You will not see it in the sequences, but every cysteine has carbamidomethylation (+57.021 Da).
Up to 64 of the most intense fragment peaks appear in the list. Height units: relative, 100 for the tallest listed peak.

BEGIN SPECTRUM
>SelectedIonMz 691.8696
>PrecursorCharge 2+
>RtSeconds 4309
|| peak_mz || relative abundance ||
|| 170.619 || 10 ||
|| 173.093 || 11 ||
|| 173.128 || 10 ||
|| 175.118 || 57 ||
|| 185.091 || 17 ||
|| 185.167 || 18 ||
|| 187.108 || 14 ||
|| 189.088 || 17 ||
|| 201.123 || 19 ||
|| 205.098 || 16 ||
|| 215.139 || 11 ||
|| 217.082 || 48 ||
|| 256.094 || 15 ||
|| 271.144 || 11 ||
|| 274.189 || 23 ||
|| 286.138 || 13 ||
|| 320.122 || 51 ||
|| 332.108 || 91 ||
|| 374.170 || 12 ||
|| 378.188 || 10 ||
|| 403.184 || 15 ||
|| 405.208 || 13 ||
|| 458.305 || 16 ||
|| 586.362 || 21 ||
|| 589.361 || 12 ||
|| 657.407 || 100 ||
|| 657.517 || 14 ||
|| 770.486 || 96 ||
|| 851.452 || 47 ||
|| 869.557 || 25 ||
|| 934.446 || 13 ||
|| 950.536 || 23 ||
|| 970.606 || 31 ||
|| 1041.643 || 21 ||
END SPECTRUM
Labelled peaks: 175.118 y1, 589.361 y5, 851.452 y7, 950.536 y8, 205.098 b2, 320.122 b3, 286.138 GDL internal
Peptide call: FGDLVFDTVITR (almost certain)
Molecular formula: C64H99N15O19
Monoisotopic mass: 1381.7242 Da
Error: +0.3 ppm
Backbone bonds with an ion: 6 of 11
Protein's organism: Mycobacterium tuberculosis
Observed mass: 1381.725 Da
Residues the ladder does not order: F1-G2, F6-D7, T8-T11
Further peaks fit a co-eluting peptide: TDDVAGDGTTTATVLAQALVR/3 at m/z 692.36, with 217.082 b2, 332.108 b3, 458.305 y4, 586.362 y5, 770.486 y7, 869.557 y8

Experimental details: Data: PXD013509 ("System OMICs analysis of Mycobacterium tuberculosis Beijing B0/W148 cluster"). Species of origin: Mycobacterium tuberculosis. The proteins underwent trypsin digestion. Spectra were acquired on Q Exactive.